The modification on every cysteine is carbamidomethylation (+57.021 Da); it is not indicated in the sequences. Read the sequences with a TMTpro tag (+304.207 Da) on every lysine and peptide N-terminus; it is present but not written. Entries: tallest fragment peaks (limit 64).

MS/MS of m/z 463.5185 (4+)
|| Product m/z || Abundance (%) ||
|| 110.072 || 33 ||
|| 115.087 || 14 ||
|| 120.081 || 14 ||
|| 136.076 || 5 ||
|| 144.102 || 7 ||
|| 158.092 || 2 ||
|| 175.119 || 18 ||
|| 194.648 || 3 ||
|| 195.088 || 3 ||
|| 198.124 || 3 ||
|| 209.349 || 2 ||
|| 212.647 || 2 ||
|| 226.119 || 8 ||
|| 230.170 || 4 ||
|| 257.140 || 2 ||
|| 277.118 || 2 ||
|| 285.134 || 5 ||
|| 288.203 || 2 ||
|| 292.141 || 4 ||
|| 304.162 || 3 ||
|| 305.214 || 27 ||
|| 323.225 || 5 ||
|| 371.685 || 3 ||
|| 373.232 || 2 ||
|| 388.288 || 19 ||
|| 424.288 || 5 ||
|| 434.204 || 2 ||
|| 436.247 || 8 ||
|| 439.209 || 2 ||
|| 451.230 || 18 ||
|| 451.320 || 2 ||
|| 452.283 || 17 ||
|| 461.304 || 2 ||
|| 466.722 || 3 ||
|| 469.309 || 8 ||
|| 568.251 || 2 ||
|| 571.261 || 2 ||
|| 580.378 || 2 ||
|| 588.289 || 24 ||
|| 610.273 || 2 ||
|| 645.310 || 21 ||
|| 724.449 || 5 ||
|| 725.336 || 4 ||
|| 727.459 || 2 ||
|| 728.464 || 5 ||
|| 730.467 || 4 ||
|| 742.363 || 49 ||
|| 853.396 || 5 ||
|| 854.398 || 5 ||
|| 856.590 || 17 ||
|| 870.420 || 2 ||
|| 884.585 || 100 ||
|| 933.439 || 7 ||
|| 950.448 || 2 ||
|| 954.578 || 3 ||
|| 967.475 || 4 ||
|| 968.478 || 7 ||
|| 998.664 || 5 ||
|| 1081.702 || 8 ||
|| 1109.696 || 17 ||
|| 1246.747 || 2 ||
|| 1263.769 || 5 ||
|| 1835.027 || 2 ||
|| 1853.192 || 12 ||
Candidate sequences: {"FKPQPGHFER": 0.99}
Formula: C74[13C]14H133N19[15N]4O20 | Monoisotopic mass: 1850.0448 Da | Precursor mass error: +0.0 ppm | Precursor neutral mass: 1850.045 Da | Cleavage: one end was not made by the enzyme
Fragment assignments: 175.119 [y1], 304.162 [y2], 451.230 [y3], 226.119 [y3 2+], 588.289 [y4], 645.310 [y5], 742.363 [y6], 371.685 [y6 2+], 870.420 [y7], 967.475 [y8], 452.283 [b1], 884.585 [b2], 1109.696 [b4], 1263.769 [b6], 158.092 [y1-NH3], 434.204 [y3-NH3], 571.261 [y4-NH3], 725.336 [y6-NH3], 853.396 [y7-NH3], 950.448 [y8-NH3], 1246.747 [b6-NH3], 424.288 [a1], 856.590 [a2], 1081.702 [a4], 195.088 [int GH], 257.140 [int HF-CO], 277.118 [int FE], 285.134 [int HF], 292.141 [int PGH], 439.209 [int PGHF], 568.251 [int PGHFE], 110.072 [imm(H)], 120.081 [imm(F)], 305.214 [whole tag]

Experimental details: The sample derives from Python bivittatus. Conditions of this sample: material: heart ventricle tissue; mixed: pooled feeding timepoints (TMT multiplex). Digestion protease: trypsin. What were the spectra measured on? Q Exactive HF-X. Fragment peaks have been charge-reduced to 1+ wherever their charge could be determined.